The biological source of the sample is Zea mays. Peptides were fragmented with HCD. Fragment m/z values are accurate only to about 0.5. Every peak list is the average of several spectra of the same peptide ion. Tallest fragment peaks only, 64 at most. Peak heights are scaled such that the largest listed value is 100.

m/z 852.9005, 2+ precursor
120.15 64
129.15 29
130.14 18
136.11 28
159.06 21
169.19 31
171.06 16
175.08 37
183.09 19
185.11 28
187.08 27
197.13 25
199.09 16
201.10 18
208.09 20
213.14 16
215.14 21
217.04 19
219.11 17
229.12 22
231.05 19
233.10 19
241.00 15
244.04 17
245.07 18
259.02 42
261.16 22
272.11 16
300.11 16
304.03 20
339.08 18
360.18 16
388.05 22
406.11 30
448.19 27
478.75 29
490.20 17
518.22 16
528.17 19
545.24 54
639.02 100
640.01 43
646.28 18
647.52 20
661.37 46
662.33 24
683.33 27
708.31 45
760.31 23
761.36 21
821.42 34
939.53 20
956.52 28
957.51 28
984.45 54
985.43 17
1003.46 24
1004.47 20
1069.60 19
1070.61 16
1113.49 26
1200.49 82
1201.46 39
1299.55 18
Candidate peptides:
#1 EEFVSEYIYPC(cam)LR (99%)
PTMs: carbamidomethylation on C11
Molecular formula: C78H113N17O24S
Matched intensity: 39%
Stretches of unproven order: C11-L12
Labelled peaks: y1 at 175.08 | y3 at 448.19 | y4 at 545.24 | y5 at 708.31 | y6 at 821.42 | y7 at 984.45 | y8 at 1113.49 | y9 at 1200.49 | y10 at 1299.55 | b2 at 259.02 | b3 at 406.11 | y4-NH3 at 528.17 | b2-H2O at 241.00 | b3-H2O at 388.05 | a2 at 231.05 | Imm-F at 120.15 | Imm-Y at 136.11 | y7 13C at 985.43 | y9 13C at 1201.46